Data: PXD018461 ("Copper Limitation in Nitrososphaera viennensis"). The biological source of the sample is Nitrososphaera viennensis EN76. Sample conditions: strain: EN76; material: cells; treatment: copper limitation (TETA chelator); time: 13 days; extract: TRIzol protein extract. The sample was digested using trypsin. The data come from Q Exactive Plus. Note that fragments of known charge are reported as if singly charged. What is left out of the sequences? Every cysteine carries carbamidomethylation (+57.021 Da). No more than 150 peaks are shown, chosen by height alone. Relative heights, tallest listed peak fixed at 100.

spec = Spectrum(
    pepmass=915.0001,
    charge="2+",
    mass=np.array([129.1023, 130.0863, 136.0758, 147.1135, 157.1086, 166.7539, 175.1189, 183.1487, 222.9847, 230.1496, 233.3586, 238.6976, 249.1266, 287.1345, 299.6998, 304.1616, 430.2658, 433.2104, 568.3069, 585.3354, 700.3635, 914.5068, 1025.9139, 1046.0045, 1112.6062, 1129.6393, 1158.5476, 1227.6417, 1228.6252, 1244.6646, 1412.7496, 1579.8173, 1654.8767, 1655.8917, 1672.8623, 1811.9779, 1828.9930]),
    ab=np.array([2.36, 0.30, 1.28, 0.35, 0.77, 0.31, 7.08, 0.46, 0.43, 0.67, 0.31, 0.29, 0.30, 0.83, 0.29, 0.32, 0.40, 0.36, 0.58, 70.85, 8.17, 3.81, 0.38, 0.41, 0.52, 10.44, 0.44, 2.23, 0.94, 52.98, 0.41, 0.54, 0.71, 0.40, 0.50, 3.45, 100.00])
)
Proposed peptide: RSVLFLNLADDPAIER
Match confidence: low
Neutral mass: 1827.986 Da
Annotated peaks:
- 1828.9930: precursor
- 585.3354: y5
- 1244.6646: b11
- 1129.6393: b10
- 700.3635: y6
- 175.1189: y1
- 1227.6417: b11-NH3
- 287.1345: y2-NH3
- 157.1086: y1-H2O
- 1654.8767: b15
- 568.3069: y5-NH3
- 1112.6062: b10-NH3
- 1412.7496: b13
- 1655.8917: b15 isotope
- 304.1616: y2